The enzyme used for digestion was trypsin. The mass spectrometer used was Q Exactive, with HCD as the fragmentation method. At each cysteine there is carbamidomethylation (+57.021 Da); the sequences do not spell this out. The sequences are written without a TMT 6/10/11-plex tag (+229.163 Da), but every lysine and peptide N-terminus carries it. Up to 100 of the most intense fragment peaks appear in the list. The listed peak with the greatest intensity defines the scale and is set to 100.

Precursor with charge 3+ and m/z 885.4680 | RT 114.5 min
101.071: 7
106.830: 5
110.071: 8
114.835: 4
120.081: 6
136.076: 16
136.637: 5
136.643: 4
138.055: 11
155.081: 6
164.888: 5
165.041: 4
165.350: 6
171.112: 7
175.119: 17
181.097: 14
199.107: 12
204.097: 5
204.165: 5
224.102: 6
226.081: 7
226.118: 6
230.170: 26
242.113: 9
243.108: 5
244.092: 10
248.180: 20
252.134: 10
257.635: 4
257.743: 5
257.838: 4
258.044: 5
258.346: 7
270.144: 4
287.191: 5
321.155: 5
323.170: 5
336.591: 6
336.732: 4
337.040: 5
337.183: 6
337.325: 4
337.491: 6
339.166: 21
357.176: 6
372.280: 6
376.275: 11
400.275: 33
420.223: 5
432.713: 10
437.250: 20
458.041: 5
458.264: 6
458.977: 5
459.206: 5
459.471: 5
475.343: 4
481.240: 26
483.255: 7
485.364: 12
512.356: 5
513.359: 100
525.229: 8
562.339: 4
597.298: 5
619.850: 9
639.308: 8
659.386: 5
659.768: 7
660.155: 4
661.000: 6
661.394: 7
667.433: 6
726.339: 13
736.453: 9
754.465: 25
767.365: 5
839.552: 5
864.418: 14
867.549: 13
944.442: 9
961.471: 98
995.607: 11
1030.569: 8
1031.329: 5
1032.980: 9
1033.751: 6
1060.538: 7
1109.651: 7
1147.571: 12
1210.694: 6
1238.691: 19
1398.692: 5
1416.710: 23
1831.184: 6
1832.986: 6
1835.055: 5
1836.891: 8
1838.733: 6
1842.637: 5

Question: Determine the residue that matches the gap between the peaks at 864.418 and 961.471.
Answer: The spacing comes out at 97.053. That corresponds to proline (P), residue mass 97.053.

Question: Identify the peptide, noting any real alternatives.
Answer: GLIPGSLQNEPTASVPPQSDVYR [confident, 99%]

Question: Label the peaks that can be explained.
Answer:
  101.071 Imm-Q
  136.076 Imm-Y
  155.081 int. PG
  171.112 int. PT-CO
  175.119 y1
  181.097 int. PT-H2O
  199.107 int. PT
  224.102 int. PGS-H2O
  226.081 int. NE-H2O
  226.118 int. PQ
  230.170 cleaved tag
  242.113 int. PGS
  243.108 int. QN
  244.092 int. NE
  252.134 int. PTA-H2O
  270.144 int. PTA
  287.191 b1
  321.155 y2-NH3
  323.170 int. PPQ
  357.176 int. PTAS
  372.280 a2
  400.275 b2
  420.223 y3-NH3
  432.713 y7^2+
  437.250 y3
  481.240 y8^2+
  483.255 int. PGSLQ
  485.364 a3
  513.359 b3
  525.229 int. PPQSD
  597.298 int. PGSLQN
  639.308 y5
  667.433 b5
  736.453 b6-H2O
  754.465 b6
  767.365 y6
  839.552 a7
  864.418 y7
  867.549 b7
  944.442 y8-NH3
  961.471 y8
  995.607 b8
  1060.538 y9
  1109.651 b9
  1147.571 y10
  1210.694 a10
  1238.691 b10
  1398.692 y13-H2O
  1416.710 y13